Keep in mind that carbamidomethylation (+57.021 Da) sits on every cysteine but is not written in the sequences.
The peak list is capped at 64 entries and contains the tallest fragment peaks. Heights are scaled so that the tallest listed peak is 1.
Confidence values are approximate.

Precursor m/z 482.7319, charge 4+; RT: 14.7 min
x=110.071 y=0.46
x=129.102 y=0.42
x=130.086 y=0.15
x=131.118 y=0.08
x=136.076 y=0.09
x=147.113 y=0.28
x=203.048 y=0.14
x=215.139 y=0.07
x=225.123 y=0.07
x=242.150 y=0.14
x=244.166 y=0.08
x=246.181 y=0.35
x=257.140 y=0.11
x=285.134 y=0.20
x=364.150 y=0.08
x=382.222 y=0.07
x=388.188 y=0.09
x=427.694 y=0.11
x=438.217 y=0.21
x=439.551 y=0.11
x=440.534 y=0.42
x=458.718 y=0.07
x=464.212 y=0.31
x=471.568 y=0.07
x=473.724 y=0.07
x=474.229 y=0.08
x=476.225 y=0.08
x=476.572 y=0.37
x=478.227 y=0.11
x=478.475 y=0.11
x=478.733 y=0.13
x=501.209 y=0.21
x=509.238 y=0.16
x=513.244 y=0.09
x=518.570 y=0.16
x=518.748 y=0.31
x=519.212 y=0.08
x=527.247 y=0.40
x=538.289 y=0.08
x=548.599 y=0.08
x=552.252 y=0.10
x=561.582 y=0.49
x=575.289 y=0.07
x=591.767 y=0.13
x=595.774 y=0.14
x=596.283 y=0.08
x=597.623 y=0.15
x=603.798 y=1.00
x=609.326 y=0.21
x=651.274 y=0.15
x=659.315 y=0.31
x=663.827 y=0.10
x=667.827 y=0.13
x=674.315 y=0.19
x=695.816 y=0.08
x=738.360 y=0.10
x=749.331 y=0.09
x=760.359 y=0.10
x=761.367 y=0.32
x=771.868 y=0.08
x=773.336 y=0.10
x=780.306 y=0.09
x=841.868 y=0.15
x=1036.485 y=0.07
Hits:
  HFTDTSARHHEAYEVK: high, 99%
Modified residues: none
Theoretical neutral mass: 1926.8973 Da
Intensity explained: 56%
Precursor neutral mass: 1926.898 Da
Stretches of unproven order: S6-R8
Peak assignments: b(14)(3+) = 561.582, imm H = 110.071, b(11)(3+) = 440.534, y(1)-H2O = 129.102, b(9)(2+) = 527.247, y(12)(3+) = 476.572, y(2) = 246.181, b(12)(3+) = 464.212, y(1) = 147.113, y(5) = 609.326, y(7)(2+) = 438.217, b(4) = 501.209, b(2) = 285.134, b(13)(3+) = 518.570, y(1)-NH3 = 130.086, b(14)(2+) = 841.868, y(15)(3+) = 597.623, b(10)(2+) = 595.774, parent-NH3(4+) = 478.475, parent-H2O(4+) = 478.227, a(2) = 257.140, y(11)(2+) = 663.827, y(6) = 738.360, imm Y = 136.076, y(14)(3+) = 548.599, b(12)(2+) = 695.816, y(4) = 538.289, y(13)(2+) = 771.868, internal FTD = 364.150, b(8)(2+) = 458.718

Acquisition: Conditions of this sample: run type: standard. Ion dissociation was performed by HCD. Sample: chemically synthesised peptides.